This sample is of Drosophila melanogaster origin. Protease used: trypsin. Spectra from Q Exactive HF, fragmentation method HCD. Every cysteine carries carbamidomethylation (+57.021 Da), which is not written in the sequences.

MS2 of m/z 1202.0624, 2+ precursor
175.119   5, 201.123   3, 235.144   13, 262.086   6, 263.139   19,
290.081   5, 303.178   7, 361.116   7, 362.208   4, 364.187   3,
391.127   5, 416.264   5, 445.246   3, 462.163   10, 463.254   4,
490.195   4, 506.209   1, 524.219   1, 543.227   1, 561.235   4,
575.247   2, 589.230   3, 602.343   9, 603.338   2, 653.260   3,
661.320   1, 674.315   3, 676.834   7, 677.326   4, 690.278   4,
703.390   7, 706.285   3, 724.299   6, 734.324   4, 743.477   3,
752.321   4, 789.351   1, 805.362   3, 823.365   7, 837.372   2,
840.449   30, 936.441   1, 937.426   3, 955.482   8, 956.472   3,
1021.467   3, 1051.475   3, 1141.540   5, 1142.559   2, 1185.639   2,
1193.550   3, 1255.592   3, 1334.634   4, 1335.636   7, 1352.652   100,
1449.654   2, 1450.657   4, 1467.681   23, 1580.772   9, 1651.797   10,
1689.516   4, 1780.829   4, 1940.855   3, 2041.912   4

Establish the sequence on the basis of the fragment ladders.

For precursor m/z 1202.0624 and charge 2+: neutral mass 2402.110 Da.

From a start of water plus a proton (19.018), the y ions read from the C-terminal end:
y1 175.119: +156.101 = R
y2 303.178: +128.059 = Q
y3 416.264: +113.086 = L/I
y4 602.343: +186.079 = W
y5 703.390: +101.047 = T
y6 840.449: +137.059 = H
y7 955.482: +115.033 = D
y9 1255.592: +300.110 = possibly H + Y, or N + W (order not shown)
y10 1352.652: +97.060 = P
y11 1467.681: +115.029 = D
y12 1580.772: +113.091 = L/I
y13 1651.797: +71.025 = A
y14 1780.829: +129.032 = E
y15 1940.855: +160.026 = C(+57.02)
y16 2041.912: +101.057 = T
Delta (MH+ - last y): 361.21 = residues not identified by this step

b-ion ladder, read starting at the N-terminus, from a single proton (1.007):
b2 263.139: +262.132 = possibly V + Y (order not shown)
b3 362.208: +99.069 = V
b4 463.254: +101.046 = T
b6 752.321: +289.067 = possibly C(+57.02) + E (order not shown)
b7 823.365: +71.044 = A
b8 936.441: +113.076 = L/I
b9 1051.475: +115.034 = D

Together the steps give <gap 262.132>VTCEALDP<gap 300.110>DHTWLQR, with each open stretch written as its mass. Leu and Ile weigh the same, so both are written L.

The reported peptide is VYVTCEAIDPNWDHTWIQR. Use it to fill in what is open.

VY weighs 262.132, for the gap of 262.132.
NW weighs 300.122, for the gap of 300.110.
Calculated mass 2402.111 Da; observed 2402.110 Da.

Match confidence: 0.99
Peaks accounted for:
- y1, 175.12
- y2, 303.18
- y3, 416.26
- y4, 602.34
- y5, 703.39
- y6, 840.45
- y7, 955.48
- y8, 1141.54
- y9, 1255.59
- y10, 1352.65
- y10++, 676.83
- y11, 1467.68
- y12, 1580.77
- y13, 1651.80
- y14, 1780.83
- y15, 1940.86
- y16, 2041.91
- y16++, 1021.47
- b2, 263.14
- b3, 362.21
- b4, 463.25
- b6, 752.32
- b7, 823.37
- b8, 936.44
- b9, 1051.48
- y10-H2O, 1334.63
- y10-NH3, 1335.64
- y11-H2O, 1449.65
- y11-NH3, 1450.66
- b4-H2O, 445.25
- b6-H2O, 734.32
- b7-H2O, 805.36
- a2, 235.14
- precursor-NH3++, 1193.55
- int VT, 201.12
- int TC, 262.09
- int CE, 290.08
- int CEA, 361.12
- int YVT, 364.19
- int TCE, 391.13
- int TCEA, 462.16
- int VTCE, 490.20
- int YVTC, 524.22